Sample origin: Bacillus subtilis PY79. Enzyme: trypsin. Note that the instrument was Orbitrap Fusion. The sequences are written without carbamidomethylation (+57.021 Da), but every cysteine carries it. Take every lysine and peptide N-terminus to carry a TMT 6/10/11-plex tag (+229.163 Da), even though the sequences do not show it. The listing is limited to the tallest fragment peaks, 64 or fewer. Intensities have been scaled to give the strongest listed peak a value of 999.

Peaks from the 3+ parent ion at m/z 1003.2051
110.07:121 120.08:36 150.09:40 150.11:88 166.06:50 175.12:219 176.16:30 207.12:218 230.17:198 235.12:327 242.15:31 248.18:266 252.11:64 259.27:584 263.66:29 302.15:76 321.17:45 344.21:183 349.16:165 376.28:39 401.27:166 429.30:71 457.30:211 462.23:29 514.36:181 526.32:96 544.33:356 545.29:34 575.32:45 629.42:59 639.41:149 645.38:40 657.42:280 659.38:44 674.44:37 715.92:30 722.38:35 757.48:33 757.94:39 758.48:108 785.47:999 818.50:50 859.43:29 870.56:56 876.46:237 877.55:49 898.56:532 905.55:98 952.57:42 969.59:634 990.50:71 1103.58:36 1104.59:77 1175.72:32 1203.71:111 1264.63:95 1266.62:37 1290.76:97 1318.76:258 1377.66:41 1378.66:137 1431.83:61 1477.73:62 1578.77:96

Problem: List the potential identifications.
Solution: NISIQLAPHNITVNCLNPGFIATDR 99%

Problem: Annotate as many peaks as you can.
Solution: 110.07 -> immonium H; 120.08 -> immonium F; 175.12 -> y1+; 207.12 -> int PH-CO; 230.17 -> intact tag; 235.12 -> int PH; 242.15 -> int IQ; 252.11 -> int HN; 302.15 -> int PGF; 344.21 -> b1+; 349.16 -> int PHN; 429.30 -> a2+; 457.30 -> b2+; 462.23 -> y4+; 526.32 -> b3-H2O+; 544.33 -> b3+; 575.32 -> y5+; 629.42 -> a4+; 639.41 -> b4-H2O+; 657.42 -> b4+; 659.38 -> b10++; 715.92 -> b11++; 722.38 -> y6+; 785.47 -> b5+; 859.43 -> y8-NH3+; 870.56 -> a6+; 876.46 -> y8+; 898.56 -> b6+; 952.57 -> b7-NH3+; 969.59 -> b7+; 990.50 -> y9+; 1103.58 -> y10+; 1203.71 -> b9+; 1377.66 -> y12+

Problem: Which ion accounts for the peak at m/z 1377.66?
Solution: The peak at m/z 1377.66 is assigned to y12+, which represents the last 12 residues (NCLNPGFIATDR), charge 1+.